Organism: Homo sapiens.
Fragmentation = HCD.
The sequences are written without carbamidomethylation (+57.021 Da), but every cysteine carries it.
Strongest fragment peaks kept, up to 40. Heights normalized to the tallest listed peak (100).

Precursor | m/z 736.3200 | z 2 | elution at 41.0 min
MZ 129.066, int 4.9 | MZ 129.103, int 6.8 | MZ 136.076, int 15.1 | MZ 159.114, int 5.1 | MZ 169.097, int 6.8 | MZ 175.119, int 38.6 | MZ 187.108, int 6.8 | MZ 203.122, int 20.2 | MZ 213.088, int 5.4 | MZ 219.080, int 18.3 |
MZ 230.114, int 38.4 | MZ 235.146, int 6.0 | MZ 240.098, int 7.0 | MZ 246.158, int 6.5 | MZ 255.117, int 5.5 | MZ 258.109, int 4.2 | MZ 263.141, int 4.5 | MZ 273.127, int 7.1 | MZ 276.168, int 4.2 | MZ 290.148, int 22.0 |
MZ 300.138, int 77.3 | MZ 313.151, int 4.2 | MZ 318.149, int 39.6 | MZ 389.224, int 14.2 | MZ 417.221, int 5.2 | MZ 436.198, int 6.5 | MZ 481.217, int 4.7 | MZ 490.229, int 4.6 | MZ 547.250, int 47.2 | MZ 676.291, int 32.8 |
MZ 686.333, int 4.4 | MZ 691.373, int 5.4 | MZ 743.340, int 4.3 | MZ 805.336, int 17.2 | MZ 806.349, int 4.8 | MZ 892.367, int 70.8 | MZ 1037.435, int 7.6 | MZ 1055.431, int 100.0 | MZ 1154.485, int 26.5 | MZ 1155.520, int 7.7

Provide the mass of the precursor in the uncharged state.
1470.625 Da, from (m/z − 1.00728) × 2.

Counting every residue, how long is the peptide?
The peptide is 13 residues long.

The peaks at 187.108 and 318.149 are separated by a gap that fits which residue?
The distance between the peaks is 131.041, which fits the residue mass of methionine (M), 131.040.

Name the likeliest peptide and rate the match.
VSMVYSEEGAEDR [99%]

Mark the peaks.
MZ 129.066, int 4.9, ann internal-GA | MZ 129.103, int 6.8, ann n/a | MZ 136.076, int 15.1, ann Imm-Y | MZ 159.114, int 5.1, ann a2 | MZ 169.097, int 6.8, ann b2-18 | MZ 175.119, int 38.6, ann y1 | MZ 187.108, int 6.8, ann b2 | MZ 203.122, int 20.2, ann n/a | MZ 213.088, int 5.4, ann n/a | MZ 219.080, int 18.3, ann internal-SM |
MZ 230.114, int 38.4, ann n/a | MZ 235.146, int 6.0, ann internal-VY-28 | MZ 240.098, int 7.0, ann internal-EGA-18 | MZ 246.158, int 6.5, ann n/a | MZ 255.117, int 5.5, ann n/a | MZ 258.109, int 4.2, ann internal-EGA | MZ 263.141, int 4.5, ann internal-VY | MZ 273.127, int 7.1, ann n/a | MZ 276.168, int 4.2, ann n/a | MZ 290.148, int 22.0, ann y2 |
MZ 300.138, int 77.3, ann b3-18 | MZ 313.151, int 4.2, ann n/a | MZ 318.149, int 39.6, ann b3 | MZ 389.224, int 14.2, ann a4 | MZ 417.221, int 5.2, ann b4 | MZ 436.198, int 6.5, ann n/a | MZ 481.217, int 4.7, ann n/a | MZ 490.229, int 4.6, ann y4 | MZ 547.250, int 47.2, ann y5 | MZ 676.291, int 32.8, ann y6 |
MZ 686.333, int 4.4, ann n/a | MZ 691.373, int 5.4, ann n/a | MZ 743.340, int 4.3, ann n/a | MZ 805.336, int 17.2, ann y7 | MZ 806.349, int 4.8, ann n/a | MZ 892.367, int 70.8, ann y8 | MZ 1037.435, int 7.6, ann n/a | MZ 1055.431, int 100.0, ann y9 | MZ 1154.485, int 26.5, ann n/a | MZ 1155.520, int 7.7, ann n/a

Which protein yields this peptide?
Structural maintenance of chromosomes protein 1A (SMC1A, Q14683), residues 80 to 92.

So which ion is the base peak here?
m/z 1055.431 is assigned as y9, that is, the last 9 residues (YSEEGAEDR), charge 1+.

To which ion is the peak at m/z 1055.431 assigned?
mz=1055.431; ion=y9; description=the last 9 residues (YSEEGAEDR), charge 1+

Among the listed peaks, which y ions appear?
y1, y2, y4, y5, y6, y7, y8 and y9.